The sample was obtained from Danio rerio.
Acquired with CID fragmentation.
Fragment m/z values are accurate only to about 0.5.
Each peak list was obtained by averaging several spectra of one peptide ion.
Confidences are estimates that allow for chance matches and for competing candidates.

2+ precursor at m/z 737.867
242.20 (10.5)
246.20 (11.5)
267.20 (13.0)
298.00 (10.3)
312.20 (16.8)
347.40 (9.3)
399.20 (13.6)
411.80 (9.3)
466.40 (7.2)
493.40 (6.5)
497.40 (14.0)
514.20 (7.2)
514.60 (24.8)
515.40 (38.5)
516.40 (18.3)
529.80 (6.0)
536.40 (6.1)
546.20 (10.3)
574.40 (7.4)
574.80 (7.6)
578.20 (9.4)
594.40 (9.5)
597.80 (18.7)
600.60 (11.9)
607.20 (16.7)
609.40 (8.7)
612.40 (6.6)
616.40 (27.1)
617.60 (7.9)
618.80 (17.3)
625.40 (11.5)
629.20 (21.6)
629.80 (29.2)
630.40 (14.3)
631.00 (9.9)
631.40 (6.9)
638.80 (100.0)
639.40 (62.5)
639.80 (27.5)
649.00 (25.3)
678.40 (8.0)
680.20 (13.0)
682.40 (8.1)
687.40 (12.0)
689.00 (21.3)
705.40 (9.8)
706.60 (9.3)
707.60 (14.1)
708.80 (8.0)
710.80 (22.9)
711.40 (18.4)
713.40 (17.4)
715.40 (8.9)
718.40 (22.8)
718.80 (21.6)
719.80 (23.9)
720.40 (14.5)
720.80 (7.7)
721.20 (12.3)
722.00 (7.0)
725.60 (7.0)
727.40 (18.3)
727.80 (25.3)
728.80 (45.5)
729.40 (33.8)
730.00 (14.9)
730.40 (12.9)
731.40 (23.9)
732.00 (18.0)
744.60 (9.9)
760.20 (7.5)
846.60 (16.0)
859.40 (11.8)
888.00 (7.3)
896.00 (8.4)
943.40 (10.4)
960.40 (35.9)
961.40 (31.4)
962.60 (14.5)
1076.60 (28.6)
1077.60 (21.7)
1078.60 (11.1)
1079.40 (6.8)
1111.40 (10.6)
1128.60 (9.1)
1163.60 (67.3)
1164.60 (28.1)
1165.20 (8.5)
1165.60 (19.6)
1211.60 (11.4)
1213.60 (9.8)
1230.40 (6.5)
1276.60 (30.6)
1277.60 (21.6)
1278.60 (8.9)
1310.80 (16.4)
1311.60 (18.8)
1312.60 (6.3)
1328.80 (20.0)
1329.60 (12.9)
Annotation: 246.20: y2; 347.40: y3; 515.40: y5; 616.40: y6; 731.40: y7; 846.60: y8; 1076.60: y10; 1163.60: y11; 1276.60: y12; 638.80: y12(2+); 312.20: b3; 399.20: b4; 514.20: b5; 629.20: b6; 859.40: b8; 960.40: b9; 1128.60: b11; 1328.80: b13; 529.80: y10-H2O(2+); 612.40: b6-NH3; 1211.60: b12-H2O; 728.80: parent-H2O(2+); 617.60: y6 M+1; 1077.60: y10 M+1; 1164.60: y11 M+1; 1277.60: y12 M+1
Interpretation: VVISDDDDTPATVK (high, 99%)
Molecular formula: C62H103N15O26 | Calculated monoisotopic mass: 1473.7199 Da | Cleavages seen: 11 of 13